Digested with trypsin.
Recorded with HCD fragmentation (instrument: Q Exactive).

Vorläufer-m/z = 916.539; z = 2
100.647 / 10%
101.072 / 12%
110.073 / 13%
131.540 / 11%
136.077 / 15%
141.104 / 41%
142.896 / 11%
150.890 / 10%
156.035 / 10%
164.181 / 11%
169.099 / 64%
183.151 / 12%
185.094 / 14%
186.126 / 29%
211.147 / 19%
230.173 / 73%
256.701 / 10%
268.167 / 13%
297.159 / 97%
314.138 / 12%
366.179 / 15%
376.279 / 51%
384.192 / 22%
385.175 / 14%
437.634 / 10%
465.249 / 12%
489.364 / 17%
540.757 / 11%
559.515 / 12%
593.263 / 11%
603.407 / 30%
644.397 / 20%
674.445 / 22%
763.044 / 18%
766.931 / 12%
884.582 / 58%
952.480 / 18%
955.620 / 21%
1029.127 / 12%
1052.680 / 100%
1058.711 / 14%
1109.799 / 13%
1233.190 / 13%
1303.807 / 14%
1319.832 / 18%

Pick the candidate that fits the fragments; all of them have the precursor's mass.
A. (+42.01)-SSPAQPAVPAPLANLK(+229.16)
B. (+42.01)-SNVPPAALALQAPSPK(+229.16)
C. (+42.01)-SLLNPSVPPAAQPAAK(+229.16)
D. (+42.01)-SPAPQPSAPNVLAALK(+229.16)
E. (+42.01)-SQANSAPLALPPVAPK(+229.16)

A fits best. b and y ions that find a matching peak: 10 for A, 1 for B, 1 for C, 2 for D and 1 for E.

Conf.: 99%
Explained peaks: 101.07 is Q immonium, 230.17 is tag ion, 268.17 is internal PAV, 297.16 is internal PAQ, 314.14 is b3, 376.28 is y1, 384.19 is internal SPAQ, 385.18 is b4, 465.25 is internal PAQPA, 489.36 is y2, 593.26 is b6-NH3, 603.41 is y3, 674.45 is y4, 884.58 is y6, 955.62 is y7, 1052.68 is y8, 1319.83 is y11